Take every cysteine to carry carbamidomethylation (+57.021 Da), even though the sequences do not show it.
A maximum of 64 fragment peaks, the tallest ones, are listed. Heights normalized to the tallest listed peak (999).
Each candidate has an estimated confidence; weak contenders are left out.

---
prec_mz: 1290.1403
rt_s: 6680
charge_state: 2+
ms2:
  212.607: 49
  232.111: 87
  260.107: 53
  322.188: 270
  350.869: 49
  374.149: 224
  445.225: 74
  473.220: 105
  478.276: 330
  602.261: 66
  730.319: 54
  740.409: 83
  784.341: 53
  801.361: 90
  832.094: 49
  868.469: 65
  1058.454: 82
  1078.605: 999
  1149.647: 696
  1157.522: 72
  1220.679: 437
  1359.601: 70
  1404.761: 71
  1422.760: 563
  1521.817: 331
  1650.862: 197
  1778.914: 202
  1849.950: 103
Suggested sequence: CVNVEQAQEVMAAAPLQYVGVFR 0.99
Molecular formula: C113H179N31O34S2
Precursor error: -0.5 ppm
Matched intensity: 96%
Bonds covered: 16 of 22
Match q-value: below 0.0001
Organism: Escherichia coli
Residues the ladder does not order: C1-V2, M11-A12, P15-L16, Y18-V19, G20-V21, F22-R23
Marked peaks:
mz,ion
232.111,a2
260.107,b2
322.188,y2
374.149,b3
445.225,a4
473.220,b4
478.276,y4
602.261,b5
730.319,b6
740.409,y6
784.341,b7-NH3
801.361,b7
868.469,y7
1058.454,b9
1078.605,y9
1149.647,y10
1157.522,b10
1220.679,y11
1359.601,b12
1422.760,y13
1521.817,y14
1650.862,y15
1778.914,y16
1849.950,y17

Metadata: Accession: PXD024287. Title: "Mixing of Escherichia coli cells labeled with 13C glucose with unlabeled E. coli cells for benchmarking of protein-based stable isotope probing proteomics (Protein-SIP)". The material is from Escherichia coli. Digestion of the proteins employed trypsin. Fragmentation: HCD; instrument: Q Exactive Plus.